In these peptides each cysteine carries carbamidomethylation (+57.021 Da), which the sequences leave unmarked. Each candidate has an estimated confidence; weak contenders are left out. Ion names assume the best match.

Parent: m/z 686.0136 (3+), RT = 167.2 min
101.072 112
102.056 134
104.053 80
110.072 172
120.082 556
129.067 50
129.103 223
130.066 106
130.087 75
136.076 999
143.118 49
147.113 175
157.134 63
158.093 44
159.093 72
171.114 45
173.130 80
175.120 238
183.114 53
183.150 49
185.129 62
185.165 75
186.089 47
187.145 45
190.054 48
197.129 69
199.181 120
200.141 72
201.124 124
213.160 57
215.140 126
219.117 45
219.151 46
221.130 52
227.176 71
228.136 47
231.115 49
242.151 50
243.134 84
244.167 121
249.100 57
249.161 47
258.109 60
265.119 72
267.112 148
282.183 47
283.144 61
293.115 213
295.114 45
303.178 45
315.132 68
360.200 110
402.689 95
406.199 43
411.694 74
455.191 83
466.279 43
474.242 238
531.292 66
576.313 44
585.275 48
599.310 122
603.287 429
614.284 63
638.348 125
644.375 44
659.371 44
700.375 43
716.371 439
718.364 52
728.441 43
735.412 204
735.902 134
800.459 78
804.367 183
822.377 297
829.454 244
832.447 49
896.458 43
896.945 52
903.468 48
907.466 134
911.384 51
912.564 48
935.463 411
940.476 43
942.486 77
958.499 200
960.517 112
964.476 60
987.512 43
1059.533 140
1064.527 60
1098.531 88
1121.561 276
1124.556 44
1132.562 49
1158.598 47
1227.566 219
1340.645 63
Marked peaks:
175.120,y1
303.178,y2
360.200,y3
474.242,y4
603.287,y5
716.371,y6
829.454,y7
958.499,y8
1121.561,y9
718.364,y12^2+
822.377,b7
411.694,b7^2+
935.463,b8
1098.531,b9
1227.566,b10
614.284,b10^2+
1340.645,b11
158.093,y1-NH3
585.275,y5-H2O
804.367,b7-H2O
402.689,b7-H2O^2+
907.466,a8
173.130,SI-CO internal
183.114,SI-H2O internal
186.089,GQ internal
199.181,LL-CO internal
201.124,SI internal
215.140,EL-CO internal
227.176,LL internal
243.134,EL internal
265.119,YE-CO internal
293.115,YE internal
406.199,IYE internal
101.072,immonium Q
102.056,immonium E
136.076,immonium Y
Leading candidate: DRVYSNSIYELLENGQR
Posterior probability: 99%
Modified residues: none; Elemental formula: C88H138N26O31; Theoretical neutral mass: 2055.0021 Da; Precursor mass error: +8.2 ppm; Matched intensity: 55%; Bonds covered: 11 of 16; From protein: Stimulator of interferon genes protein (STING1, Q86WV6); Protein's organism: Homo sapiens; Observed mass: 2055.019 Da; Order not fixed by the main ion series: D1-S5, N6-S7

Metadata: The biological material was derived from Homo sapiens. Sample details: material: cell line; clinical group: cervical cancer; strain: ME180C13. Protease for the digest: trypsin. Ion dissociation was performed by HCD.